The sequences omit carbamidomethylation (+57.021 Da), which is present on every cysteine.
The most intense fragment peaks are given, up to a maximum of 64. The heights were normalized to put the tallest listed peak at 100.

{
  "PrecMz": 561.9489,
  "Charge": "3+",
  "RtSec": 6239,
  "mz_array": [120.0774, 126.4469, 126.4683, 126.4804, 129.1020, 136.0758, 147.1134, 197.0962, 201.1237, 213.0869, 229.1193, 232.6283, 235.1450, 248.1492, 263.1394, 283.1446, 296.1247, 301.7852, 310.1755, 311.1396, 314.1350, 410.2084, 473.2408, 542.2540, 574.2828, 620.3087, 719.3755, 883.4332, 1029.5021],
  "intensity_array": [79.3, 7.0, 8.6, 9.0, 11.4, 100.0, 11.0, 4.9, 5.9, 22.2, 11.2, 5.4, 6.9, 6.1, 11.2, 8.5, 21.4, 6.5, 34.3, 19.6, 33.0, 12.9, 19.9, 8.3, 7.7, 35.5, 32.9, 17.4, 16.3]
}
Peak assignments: 129.10 (y1-H2O+) | 136.08 (Imm-Y) | 147.11 (y1+) | 201.12 (a2+) | 213.09 (DP internal) | 229.12 (b2+) | 235.15 (YV-CO internal) | 263.14 (YV internal) | 283.14 (FY-CO internal) | 296.12 (PDT-H2O internal) | 310.18 (y2+) | 311.14 (FY internal) | 314.14 (PDT internal) | 410.21 (FYV internal) | 473.24 (y3+) | 542.25 (b5+) | 620.31 (y4+) | 719.38 (y5+) | 1029.50 (y7+)
Candidate sequences:
- IDPDTLFYVFYYK [0.99]
Modifications: none | Molecular formula: C85H114N14O22 | Explained intensity: 74% | Order taken from the database: I1-D2, P3-T5, F7-Y8

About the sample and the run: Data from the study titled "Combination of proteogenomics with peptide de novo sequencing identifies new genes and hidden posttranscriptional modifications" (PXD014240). Species of origin: Sordaria macrospora. Sample conditions: strain: R19027 (wild type); genotype: wild type; genome: PRJNA391581; material: mycelium; time: 7 days; medium: BMM liquid medium; method: trypsin digestion, pH 8. Protease for the digest: trypsin.